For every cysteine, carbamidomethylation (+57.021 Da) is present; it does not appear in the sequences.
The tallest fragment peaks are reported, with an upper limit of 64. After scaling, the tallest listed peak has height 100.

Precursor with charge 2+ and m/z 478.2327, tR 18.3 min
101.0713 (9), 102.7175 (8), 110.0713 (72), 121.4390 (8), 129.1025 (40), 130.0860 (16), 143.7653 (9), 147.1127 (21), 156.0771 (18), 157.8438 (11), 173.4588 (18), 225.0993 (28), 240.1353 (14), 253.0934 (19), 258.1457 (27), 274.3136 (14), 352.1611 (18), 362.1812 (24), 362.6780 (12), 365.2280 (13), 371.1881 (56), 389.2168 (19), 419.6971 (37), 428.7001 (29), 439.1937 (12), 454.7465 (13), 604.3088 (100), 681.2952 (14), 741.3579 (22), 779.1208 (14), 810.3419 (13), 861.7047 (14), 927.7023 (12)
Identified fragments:
immonium Q	101.0713
immonium H	110.0713
y(1)-H2O	129.1025
y(1)-NH3	130.0860
y(1)	147.1127
internal HS	225.0993
internal DH	253.0934
y(2)-NH3	258.1457
b(3)	352.1611
y(6)-H2O++	362.1812
y(6)-NH3++	362.6780
y(6)++	371.1881
y(3)	389.2168
y(7)-H2O++	419.6971
y(7)++	428.7001
b(4)	439.1937
y(5)	604.3088
b(6)	681.2952
y(6)	741.3579
Call: VDHSQNQK
Estimated probability: 99%
Calculated monoisotopic mass: 954.4519 Da
Mass error: -1.1 ppm
Intensity explained: 76%
Backbone bonds with an ion: 7 of 7
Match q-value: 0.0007
Source protein: N-alpha-acetyltransferase 50 (NAA50, Q9GZZ1)
Position in protein: 63-70
Organism: Homo sapiens

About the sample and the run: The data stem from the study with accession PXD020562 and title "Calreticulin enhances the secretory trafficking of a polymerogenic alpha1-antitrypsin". The origin of the sample is Homo sapiens. Experimental condition: strain: Huh7.5; material: hepatoma cells; treatment: transfected with eYFP-ATZ; extract: GFP-Trap pull-down of eYFP-ATZ. Protein digestion was performed with trypsin. The fragments were produced by HCD.